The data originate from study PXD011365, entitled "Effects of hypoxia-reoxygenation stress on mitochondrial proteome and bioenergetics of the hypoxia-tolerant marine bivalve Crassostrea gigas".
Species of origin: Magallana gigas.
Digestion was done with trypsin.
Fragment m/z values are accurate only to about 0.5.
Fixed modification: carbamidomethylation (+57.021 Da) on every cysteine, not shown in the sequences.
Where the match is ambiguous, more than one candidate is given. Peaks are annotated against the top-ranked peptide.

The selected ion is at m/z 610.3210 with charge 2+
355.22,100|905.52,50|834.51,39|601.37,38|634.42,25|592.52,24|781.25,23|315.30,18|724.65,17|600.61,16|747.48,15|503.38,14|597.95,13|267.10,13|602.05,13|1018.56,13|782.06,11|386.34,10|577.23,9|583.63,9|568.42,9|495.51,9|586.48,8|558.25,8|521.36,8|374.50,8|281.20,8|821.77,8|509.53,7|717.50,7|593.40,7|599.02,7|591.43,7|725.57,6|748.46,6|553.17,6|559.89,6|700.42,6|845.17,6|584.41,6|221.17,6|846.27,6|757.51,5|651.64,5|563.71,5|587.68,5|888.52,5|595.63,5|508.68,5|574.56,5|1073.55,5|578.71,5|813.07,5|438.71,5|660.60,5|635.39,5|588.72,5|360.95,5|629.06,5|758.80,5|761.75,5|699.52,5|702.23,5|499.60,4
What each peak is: [(503.38, "y4"), (634.42, "y5"), (747.48, "y6"), (834.51, "y7"), (905.52, "y8"), (1018.56, "y9"), (315.30, "b3"), (386.34, "b4"), (586.48, "b6"), (717.50, "b7"), (1073.55, "b10"), (888.52, "y8-NH3"), (568.42, "b6-H2O"), (699.52, "b7-H2O"), (700.42, "b7-NH3"), (374.50, "y6++ or y3"), (601.37, "parent-H2O++"), (635.39, "y5 isotope"), (748.46, "y6 isotope")]
Proposed sequence: NSLASLMENLK [99%]
Formula: C51H90N14O18S
Precursor mass error: -0.3 ppm
Share of listed intensity explained: 39%
Bonds covered: 7 of 10
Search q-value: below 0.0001